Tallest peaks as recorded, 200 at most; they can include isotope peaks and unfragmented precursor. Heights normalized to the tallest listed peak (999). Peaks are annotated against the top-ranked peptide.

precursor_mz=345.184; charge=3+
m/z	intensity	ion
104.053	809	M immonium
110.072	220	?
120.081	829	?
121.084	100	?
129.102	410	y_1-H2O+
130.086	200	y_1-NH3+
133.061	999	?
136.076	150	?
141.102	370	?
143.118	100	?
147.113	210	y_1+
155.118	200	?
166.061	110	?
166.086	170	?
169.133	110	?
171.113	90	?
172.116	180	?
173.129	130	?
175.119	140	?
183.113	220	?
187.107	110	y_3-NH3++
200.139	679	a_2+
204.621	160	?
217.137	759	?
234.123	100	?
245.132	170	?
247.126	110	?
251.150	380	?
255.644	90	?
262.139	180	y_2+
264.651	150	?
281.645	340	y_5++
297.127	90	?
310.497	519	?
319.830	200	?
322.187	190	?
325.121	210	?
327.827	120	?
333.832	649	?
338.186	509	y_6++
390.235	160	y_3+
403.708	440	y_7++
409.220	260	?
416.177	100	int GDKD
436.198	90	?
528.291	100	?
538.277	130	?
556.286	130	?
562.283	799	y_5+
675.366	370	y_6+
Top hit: NIMLGDKDK [99%]
PTMs: none | Elemental formula: C43H76N12O15S | Monoisotopic mass: 1032.5274 Da | Matched intensity: 38% | Bonds covered: 6 of 8 | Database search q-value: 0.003 | Protein match: Serine/threonine-protein kinase Nek10 (Nek10, Q3UGM2) | Position in protein: 660-668 | Neutral mass: 1032.530 Da | Specificity: one end was not made by the enzyme | Order taken from the database: N1-I2, G5-D6

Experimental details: Taxonomy: Mus musculus. Experimental condition: material: brain. The peptides result from digestion with trypsin. Instrument used: Q Exactive.